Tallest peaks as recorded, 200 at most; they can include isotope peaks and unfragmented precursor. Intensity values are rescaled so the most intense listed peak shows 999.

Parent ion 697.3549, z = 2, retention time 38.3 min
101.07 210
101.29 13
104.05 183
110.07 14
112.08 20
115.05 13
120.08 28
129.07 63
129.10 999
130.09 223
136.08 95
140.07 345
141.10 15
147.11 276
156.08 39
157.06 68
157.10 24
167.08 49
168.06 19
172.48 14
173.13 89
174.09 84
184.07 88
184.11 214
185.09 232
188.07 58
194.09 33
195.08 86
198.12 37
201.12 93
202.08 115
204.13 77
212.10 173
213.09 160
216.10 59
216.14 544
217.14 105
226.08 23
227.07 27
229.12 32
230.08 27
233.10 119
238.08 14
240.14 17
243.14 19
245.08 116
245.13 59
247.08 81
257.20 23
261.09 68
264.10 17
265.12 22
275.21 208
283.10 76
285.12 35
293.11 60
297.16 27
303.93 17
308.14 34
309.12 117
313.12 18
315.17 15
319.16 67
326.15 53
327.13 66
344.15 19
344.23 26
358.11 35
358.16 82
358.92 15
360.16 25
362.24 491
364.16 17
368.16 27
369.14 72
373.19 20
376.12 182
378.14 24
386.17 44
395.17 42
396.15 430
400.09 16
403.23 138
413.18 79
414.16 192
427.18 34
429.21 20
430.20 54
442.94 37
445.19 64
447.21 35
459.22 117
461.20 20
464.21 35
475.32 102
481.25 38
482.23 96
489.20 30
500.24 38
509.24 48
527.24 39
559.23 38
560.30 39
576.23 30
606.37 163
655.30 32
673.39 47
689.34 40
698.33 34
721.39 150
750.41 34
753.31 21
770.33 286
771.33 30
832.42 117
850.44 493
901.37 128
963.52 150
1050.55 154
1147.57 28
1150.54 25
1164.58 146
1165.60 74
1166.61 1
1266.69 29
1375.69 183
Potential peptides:
* QTNSIEDMISKK, very strong
Mods: none | Elemental formula: C57H100N16O22S | Precursor error: +2.4 ppm | Bonds covered: 9 of 11 | Precursor neutral mass: 1392.695 Da | Order not fixed by the main ion series: Q1-N3
Marked peaks:
m/z 129.10: y(1)-H2O
m/z 850.44: y(7)
m/z 362.24: y(3)
m/z 770.33: b(7)-H2O
m/z 147.11: y(1)
m/z 130.09: y(1)-NH3
m/z 101.07: a(1)
m/z 275.21: y(2)
m/z 414.16: b(4)-NH3
m/z 104.05: immonium M
m/z 376.12: internal-EDM
m/z 212.10: b(2)-H2O
m/z 606.37: y(5)
m/z 213.09: b(2)-NH3
m/z 1050.55: y(9)
m/z 963.52: y(8)
m/z 721.39: y(6)
m/z 901.37: b(8)-H2O
m/z 832.42: y(7)-H2O
m/z 475.32: y(4)
m/z 358.16: internal-IED
m/z 413.18: b(4)-H2O
m/z 327.13: b(3)-NH3
m/z 445.19: internal-SIED
m/z 326.15: b(3)-H2O
m/z 527.24: b(5)-NH3
m/z 489.20: internal-IEDM
m/z 771.33: b(7)-H2O isotope
m/z 1147.57: y(10)-NH3
m/z 344.23: y(3)-H2O
m/z 360.16: internal-DMI
m/z 257.20: y(2)-H2O
m/z 344.15: b(3)

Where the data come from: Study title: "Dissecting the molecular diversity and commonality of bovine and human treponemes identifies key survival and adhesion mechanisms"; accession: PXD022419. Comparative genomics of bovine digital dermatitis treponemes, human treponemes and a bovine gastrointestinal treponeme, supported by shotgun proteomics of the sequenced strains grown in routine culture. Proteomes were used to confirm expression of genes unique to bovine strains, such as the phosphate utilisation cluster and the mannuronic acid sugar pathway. Sample details: material: cell pellet. Digestion was done with trypsin. Instrument | Q Exactive.